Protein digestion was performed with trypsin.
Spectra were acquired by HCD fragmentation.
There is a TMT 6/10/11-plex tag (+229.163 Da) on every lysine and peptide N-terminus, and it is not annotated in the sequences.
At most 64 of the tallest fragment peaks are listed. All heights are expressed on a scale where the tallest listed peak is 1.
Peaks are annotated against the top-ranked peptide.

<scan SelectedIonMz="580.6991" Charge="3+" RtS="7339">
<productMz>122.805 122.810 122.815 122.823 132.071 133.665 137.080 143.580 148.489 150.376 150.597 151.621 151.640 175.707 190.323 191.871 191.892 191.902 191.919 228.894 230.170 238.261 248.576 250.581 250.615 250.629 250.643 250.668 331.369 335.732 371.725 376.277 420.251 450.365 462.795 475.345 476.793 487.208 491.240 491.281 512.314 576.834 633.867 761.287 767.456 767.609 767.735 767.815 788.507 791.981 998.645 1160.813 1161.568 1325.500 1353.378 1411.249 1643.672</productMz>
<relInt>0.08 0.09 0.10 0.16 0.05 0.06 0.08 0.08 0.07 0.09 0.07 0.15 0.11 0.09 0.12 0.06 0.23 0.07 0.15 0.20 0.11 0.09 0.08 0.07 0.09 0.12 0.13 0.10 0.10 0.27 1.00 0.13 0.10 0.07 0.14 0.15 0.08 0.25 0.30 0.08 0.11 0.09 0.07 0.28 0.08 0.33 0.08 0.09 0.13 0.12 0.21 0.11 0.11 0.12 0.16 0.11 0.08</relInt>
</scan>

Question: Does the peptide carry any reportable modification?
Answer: No, nothing to report.

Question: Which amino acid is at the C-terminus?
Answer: Lysine, written K.

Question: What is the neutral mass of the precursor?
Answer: That works out to 1739.075 Da: (m/z − 1.00728) × 3.

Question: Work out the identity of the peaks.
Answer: {"y1+": 376.277, "y2+": 475.345, "y5+": 788.507, "y7+": 998.645, "b4++": 371.725, "b5++": 420.251, "b6++": 476.793, "b7++": 512.314, "b8++": 576.834, "cleaved tag": 230.170}

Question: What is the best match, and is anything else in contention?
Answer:
1. RLQDPLAELVK, probability 99%

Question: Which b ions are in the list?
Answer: b4, b5, b6, b7 and b8.

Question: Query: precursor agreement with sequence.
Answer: m/z (calc) = 580.6976; error = +2.5 ppm.

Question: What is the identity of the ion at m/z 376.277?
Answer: Peak at m/z 376.277, assigned y1+: the last residue (K), charge 1+.